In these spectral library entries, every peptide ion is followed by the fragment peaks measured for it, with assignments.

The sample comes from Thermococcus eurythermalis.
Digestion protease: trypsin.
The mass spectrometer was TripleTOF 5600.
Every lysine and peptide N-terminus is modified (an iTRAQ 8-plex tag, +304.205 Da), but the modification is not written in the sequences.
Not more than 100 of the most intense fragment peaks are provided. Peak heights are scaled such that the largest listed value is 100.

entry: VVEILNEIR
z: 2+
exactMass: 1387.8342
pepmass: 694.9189
peak_mz: [139.089,141.098,143.104,145.102,147.110,158.093,159.092,160.083,161.107,163.096,163.112,166.100,175.117,201.179,201.192,203.183,205.187,219.192,221.192,229.114,243.122,255.081,261.099,271.173,288.201,288.214,304.216,305.209,328.184,365.217,376.281,399.160,404.276,418.297,419.247,451.313,451.336,452.279,503.330,503.347,519.356,531.282,531.310,564.399,564.420,565.366,604.373,610.405,622.356,622.394,627.349,632.381,632.409,644.375,677.322,721.453,745.464,745.490,757.447,757.479,763.431,769.410,805.441,858.423,858.566,869.476,886.497,886.537,968.545,971.494,972.573,972.616,985.557,985.592,985.608,1047.536,1083.544,1084.609,1084.646,1084.675,1084.727,1101.639,1123.614,1160.600,1168.690,1169.628,1170.646,1240.689,1240.746,1241.728,1242.682,1242.763,1243.728,1244.726,1246.696,1246.759,1248.778,1370.817,1388.725,1388.838]
intensity: [3,4,3,8,7,3,5,2,3,4,3,3,11,10,3,6,3,9,4,2,3,3,2,6,13,3,3,12,2,4,5,2,32,3,2,9,2,3,3,5,3,2,2,4,4,4,3,2,2,4,3,5,8,7,3,2,6,3,11,3,2,2,2,2,5,3,15,4,3,3,4,3,38,14,12,6,4,23,22,11,2,6,2,3,3,3,8,2,3,3,3,4,3,6,4,8,7,4,9,100]
ion: [null,null,null,null,null,"y1-NH3",null,null,null,null,null,null,"y1",null,null,null,null,null,null,null,null,null,null,"y2-NH3","y2",null,null,"whole tag",null,null,"a1",null,"b1",null,null,null,null,null,null,"b2",null,"y4",null,null,null,null,null,null,null,null,"y5-NH3","b3",null,"y5",null,null,"b4",null,"y6",null,null,null,null,null,"b5","y7-NH3","y7",null,"y8-NH3",null,null,"b6","y8",null,null,null,null,"b7-NH3",null,null,null,"b7",null,null,null,null,null,null,null,null,null,null,null,null,null,null,null,null,null,"parent"]
Estimated probability: 0.99

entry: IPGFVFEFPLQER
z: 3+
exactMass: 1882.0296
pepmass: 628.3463
peak_mz: [103.052,141.090,141.103,143.096,145.105,147.110,155.079,158.089,159.100,160.093,163.096,166.100,175.116,183.148,201.184,208.151,219.148,219.190,242.152,246.239,246.254,249.117,249.128,258.112,274.156,277.118,302.057,302.151,304.201,304.230,305.197,305.215,339.204,340.193,346.205,355.154,357.169,373.217,384.176,390.300,397.183,401.217,413.181,415.198,417.283,417.309,418.294,419.312,432.217,440.261,451.320,464.247,468.254,486.270,501.267,528.278,545.281,545.315,546.295,566.330,572.362,572.398,582.316,608.308,624.336,625.329,626.315,630.451,642.334,642.354,642.382,648.352,691.443,718.422,719.429,719.453,719.480,763.371,772.400,789.384,789.414,789.440,818.487,818.513,818.541,838.477,900.478,901.451,918.427,918.465,918.499,951.579,965.573,1065.497,1065.529,1065.587,1066.565,1164.599]
intensity: [6,5,3,7,9,9,7,4,3,5,7,17,13,10,6,4,6,4,3,11,4,8,7,3,8,9,3,8,2,7,6,12,11,2,3,2,4,9,3,9,4,5,3,8,5,3,100,4,7,3,3,5,8,5,3,2,3,10,2,2,25,3,5,3,2,12,3,4,6,53,7,2,8,3,22,17,2,2,4,3,28,19,9,6,3,3,4,3,3,16,3,2,2,6,13,4,6,7]
ion: [null,null,null,null,null,null,"int PG","y1-NH3",null,null,null,null,"y1",null,null,null,null,null,null,null,null,null,null,null,null,"int FE",null,"int PGF",null,null,null,null,null,null,null,null,null,null,null,"a1",null,"int PGFV",null,"y3-NH3",null,null,"b1",null,"y3",null,null,null,null,"int FPLQ",null,"y4-NH3",null,null,null,null,"b3",null,null,null,"y5-H2O","y5-NH3",null,null,null,"y5",null,null,"a4",null,"b4",null,null,null,"y6-NH3",null,"y6",null,null,"b5",null,null,null,"y7-NH3",null,"y7",null,null,"b6",null,"y8",null,null,"y9"]
Estimated probability: 0.99

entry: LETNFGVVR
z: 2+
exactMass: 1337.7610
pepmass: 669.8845
peak_mz: [136.074,141.091,143.101,145.100,145.110,147.107,158.092,159.102,160.087,163.099,169.132,175.117,201.182,203.182,205.185,219.192,221.195,255.146,257.157,257.168,274.183,304.223,305.211,390.297,413.250,418.295,430.279,452.273,491.270,547.337,560.323,566.294,577.336,629.433,648.378,674.363,691.364,691.390,720.434,753.352,753.383,762.412,762.436,792.437,792.476,802.412,874.499,886.443,903.471,904.451,921.442,921.466,921.497,921.523,931.454,952.464,966.485,966.503,966.538,1016.548,1017.575,1034.526,1034.563,1035.504,1035.587,1037.582,1037.595,1065.541,1065.582,1116.562,1118.554,1118.577,1118.631,1120.541,1120.584,1120.590,1121.574,1121.613,1164.633,1164.689,1174.650,1175.638,1177.639,1178.611,1178.695,1180.668,1192.643,1192.673,1193.710,1194.651,1194.688,1195.619,1196.658,1196.681,1196.711,1198.662,1198.690,1320.718,1320.751,1338.761]
intensity: [3,3,3,3,2,4,2,2,1,5,1,13,12,5,2,6,3,2,3,2,2,2,4,3,2,11,3,1,2,6,1,2,3,1,2,2,2,4,2,2,2,2,4,14,2,2,2,3,1,1,4,22,7,3,2,2,2,2,3,3,1,10,56,2,6,1,2,2,5,3,2,2,2,2,2,5,2,2,2,1,4,3,1,2,2,2,6,3,2,3,3,2,3,4,2,2,3,2,2,100]
ion: [null,null,null,null,null,null,"y1-NH3",null,null,null,null,"y1",null,null,null,null,null,null,"y2-NH3",null,"y2",null,"whole tag","a1","y4-NH3","b1","y4",null,null,"b2","y5-NH3",null,"y5",null,"b3","y6-NH3",null,"y6",null,null,null,null,"b4","y7",null,null,null,null,"y8-H2O","y8-NH3",null,"y8",null,null,null,null,null,"b6",null,null,null,null,null,null,null,"a7",null,null,"b7",null,null,null,null,null,null,null,null,null,"b8",null,null,null,null,null,null,null,null,null,null,null,null,null,null,null,null,null,null,null,null,"parent"]
Estimated probability: 0.99